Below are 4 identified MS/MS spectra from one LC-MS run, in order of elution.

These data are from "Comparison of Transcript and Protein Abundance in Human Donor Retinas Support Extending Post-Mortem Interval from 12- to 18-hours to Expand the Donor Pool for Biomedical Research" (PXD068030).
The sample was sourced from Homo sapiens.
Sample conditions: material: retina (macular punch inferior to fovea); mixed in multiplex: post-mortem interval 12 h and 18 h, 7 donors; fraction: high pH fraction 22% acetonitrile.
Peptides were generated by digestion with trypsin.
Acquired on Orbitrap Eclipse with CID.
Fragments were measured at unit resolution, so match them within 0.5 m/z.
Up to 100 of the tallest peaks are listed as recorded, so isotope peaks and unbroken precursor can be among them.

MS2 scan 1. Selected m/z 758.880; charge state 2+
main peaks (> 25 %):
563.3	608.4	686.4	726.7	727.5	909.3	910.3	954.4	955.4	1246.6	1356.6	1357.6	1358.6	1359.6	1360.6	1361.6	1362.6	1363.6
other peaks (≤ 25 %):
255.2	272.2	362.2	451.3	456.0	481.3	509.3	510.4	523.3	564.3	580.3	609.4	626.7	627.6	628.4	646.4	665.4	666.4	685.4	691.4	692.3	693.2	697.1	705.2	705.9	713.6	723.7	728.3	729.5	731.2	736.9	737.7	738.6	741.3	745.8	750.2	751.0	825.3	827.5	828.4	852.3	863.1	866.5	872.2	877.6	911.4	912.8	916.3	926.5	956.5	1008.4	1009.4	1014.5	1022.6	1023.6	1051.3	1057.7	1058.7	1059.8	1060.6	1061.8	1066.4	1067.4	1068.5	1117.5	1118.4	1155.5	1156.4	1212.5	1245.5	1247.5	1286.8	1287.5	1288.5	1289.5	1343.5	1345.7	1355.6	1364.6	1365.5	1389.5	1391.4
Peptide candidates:
#1 (tmtpro)-GFVGC(cam)EYQPR | 90%
Fragment annotation: y2 (272.2), b1 (362.2), a2 (481.3), b2 (509.3), b2 iso1 (510.4), y4 (563.3), a3 (580.3), b3 (608.4), b3 iso1 (609.4), b4 (665.4), b4 iso1 (666.4), y5 (692.3), prec-18^2 (750.2), b5 (825.3), y6 (852.3), y7 (909.3), a6 (926.5), b6 (954.4), b6 iso1 (955.4), y8 (1008.4), y8 iso1 (1009.4), b7 (1117.5), b7 iso1 (1118.4), y9 (1155.5), y9 iso1 (1156.4), b8 (1245.5)

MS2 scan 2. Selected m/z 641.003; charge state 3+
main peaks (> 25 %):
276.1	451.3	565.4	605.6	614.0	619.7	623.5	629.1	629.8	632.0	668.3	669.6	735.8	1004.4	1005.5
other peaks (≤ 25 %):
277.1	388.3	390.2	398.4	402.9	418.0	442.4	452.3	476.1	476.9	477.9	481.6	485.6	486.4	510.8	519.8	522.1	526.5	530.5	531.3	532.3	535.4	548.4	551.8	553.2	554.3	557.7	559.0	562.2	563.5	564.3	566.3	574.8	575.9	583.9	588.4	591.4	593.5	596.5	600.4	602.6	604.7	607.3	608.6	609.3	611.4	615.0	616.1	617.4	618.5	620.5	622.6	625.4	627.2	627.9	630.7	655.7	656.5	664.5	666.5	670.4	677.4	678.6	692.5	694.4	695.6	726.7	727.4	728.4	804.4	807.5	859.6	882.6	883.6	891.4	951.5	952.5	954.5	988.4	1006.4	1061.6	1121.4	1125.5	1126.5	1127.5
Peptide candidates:
#1 (tmtpro)-EEQLFSSQGC(cam)K(tmtpro) | 90%
Fragment annotation: y5^2 (442.4), y1 (451.3), y1 iso1 (452.3), b6^2 (519.8), a2 (535.4), b7^2 or b2 (563.5), y2 (611.4), b8-18^2 (618.5), y3 (668.3), b4 (804.4), y5 (883.6), b5 (951.5), b7 (1125.5)

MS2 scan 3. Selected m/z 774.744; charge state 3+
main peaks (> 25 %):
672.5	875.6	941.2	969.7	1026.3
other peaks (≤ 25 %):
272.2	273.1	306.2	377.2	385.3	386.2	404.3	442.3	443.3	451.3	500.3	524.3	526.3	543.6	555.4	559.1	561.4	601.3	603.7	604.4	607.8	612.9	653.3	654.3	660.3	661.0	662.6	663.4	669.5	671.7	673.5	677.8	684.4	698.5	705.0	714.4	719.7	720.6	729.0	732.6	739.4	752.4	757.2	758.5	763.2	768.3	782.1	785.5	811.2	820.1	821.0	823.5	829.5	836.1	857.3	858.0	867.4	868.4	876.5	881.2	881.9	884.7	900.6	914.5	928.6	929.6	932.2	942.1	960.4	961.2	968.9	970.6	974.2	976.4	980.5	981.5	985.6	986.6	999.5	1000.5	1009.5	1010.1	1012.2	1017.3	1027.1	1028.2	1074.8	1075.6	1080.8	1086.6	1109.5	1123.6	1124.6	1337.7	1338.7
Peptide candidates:
#1 (tmtpro)-ENLEDAFTIAETELGIPR | 90%
Fragment annotation: y2 (272.2), y3 (385.3), y3 iso1 (386.2), y4 (442.3), y4 iso1 (443.3), y5 (555.4), b9-18^2 (660.3), y6 (684.4), b10^2 (705.0), y7 (785.5), b12^2 (820.1), b13-18^2 (875.6), y8 (914.5), b14^2 (941.2), b15^2 (969.7), b6 (976.4), y9 (985.6), y9 iso1 (986.6), b16^2 (1026.3), b7 (1123.6), b7 iso1 (1124.6), b9 (1337.7), b9 iso1 (1338.7)

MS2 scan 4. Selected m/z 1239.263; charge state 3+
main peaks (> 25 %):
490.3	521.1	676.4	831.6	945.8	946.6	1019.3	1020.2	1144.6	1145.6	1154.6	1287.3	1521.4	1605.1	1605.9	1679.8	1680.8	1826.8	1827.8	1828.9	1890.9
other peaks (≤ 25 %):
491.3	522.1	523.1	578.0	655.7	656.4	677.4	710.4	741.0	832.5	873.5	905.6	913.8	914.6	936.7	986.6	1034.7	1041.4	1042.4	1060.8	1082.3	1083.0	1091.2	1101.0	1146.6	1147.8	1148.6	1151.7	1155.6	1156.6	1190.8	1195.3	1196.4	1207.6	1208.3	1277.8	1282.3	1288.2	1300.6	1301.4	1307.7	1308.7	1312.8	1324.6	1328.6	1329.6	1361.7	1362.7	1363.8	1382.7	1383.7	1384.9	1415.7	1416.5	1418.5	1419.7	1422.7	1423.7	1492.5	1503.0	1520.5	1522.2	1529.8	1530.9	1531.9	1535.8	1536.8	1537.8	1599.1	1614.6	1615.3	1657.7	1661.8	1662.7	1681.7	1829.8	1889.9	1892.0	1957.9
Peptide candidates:
#1 (tmtpro)-FEDSEEISSSTYFPGSIIDYPEEISVSLDR | 90%
Fragment annotation: y4 (490.3), y4 iso1 (491.3), b7^2 (578.0), y6 (676.4), y6 iso1 (677.4), y17^2 (945.8), y18^2 (1019.3), b16^2 (1034.7), b6 (1041.4), b6 iso1 (1042.4), b17^2 (1091.2), y19^2 (1101.0), y10 (1144.6), y10 iso1 (1145.6), b18^2 (1147.8), b7 (1154.6), b7 iso1 (1155.6), b20-18^2 (1277.8), a9 (1300.6), y11 (1307.7), y11 iso1 (1308.7), b9 (1328.6), b9 iso1 (1329.6), b10 (1415.7), y12 (1422.7), y12 iso1 (1423.7), y13 (1535.8), y13 iso1 (1536.8), b12-18 (1661.8), b12-18 iso1 (1662.7), b12 (1679.8), b12 iso1 (1680.8), b13 (1826.8), b13 iso1 (1827.8), y17 (1889.9)